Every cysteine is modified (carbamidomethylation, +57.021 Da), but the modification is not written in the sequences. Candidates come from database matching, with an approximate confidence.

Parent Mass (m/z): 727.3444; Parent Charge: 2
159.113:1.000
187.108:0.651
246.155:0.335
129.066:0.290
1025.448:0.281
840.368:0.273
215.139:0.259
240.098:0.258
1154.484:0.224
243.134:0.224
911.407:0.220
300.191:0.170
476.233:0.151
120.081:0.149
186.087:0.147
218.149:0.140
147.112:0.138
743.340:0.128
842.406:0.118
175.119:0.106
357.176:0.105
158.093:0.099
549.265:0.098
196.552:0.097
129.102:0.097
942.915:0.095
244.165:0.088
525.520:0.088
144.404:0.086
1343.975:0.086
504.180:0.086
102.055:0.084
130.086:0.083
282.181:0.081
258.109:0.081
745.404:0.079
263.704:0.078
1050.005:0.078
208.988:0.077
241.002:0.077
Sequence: SVLENANSYEEAK - very strong, 99%
Molecular formula: C61H96N16O25 | Intensity explained: 63% | Precursor neutral mass: 1452.674 Da | Order taken from the database: S1-V2, N7-Y9
Peak assignments:
159.113:1.000 [a_2]
187.108:0.651 [b_2]
246.155:0.335 [?]
129.066:0.290 [?]
1025.448:0.281 [y_9]
840.368:0.273 [y_7]
215.139:0.259 [internal-LE-28]
240.098:0.258 [?]
1154.484:0.224 [y_10]
243.134:0.224 [internal-LE]
911.407:0.220 [y_8]
300.191:0.170 [b_3]
476.233:0.151 [y_4]
120.081:0.149 [?]
186.087:0.147 [internal-NA]
218.149:0.140 [y_2]
147.112:0.138 [y_1]
743.340:0.128 [?]
842.406:0.118 [?]
175.119:0.106 [?]
357.176:0.105 [internal-LEN]
158.093:0.099 [internal-NA-28]
549.265:0.098 [?]
196.552:0.097 [?]
129.102:0.097 [y_1-18]
942.915:0.095 [?]
244.165:0.088 [?]
525.520:0.088 [?]
144.404:0.086 [?]
1343.975:0.086 [?]
504.180:0.086 [?]
102.055:0.084 [immonium E]
130.086:0.083 [y_1-17]
282.181:0.081 [b_3-18]
258.109:0.081 [?]
745.404:0.079 [?]
263.704:0.078 [?]
1050.005:0.078 [?]
208.988:0.077 [?]
241.002:0.077 [?]

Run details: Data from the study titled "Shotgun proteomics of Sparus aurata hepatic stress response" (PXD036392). The sample derives from Sparus aurata. Recorded for this sample: material: liver; trial: hypoxia; time: 48 h. Cleaved with trypsin. The spectra were recorded on Q Exactive.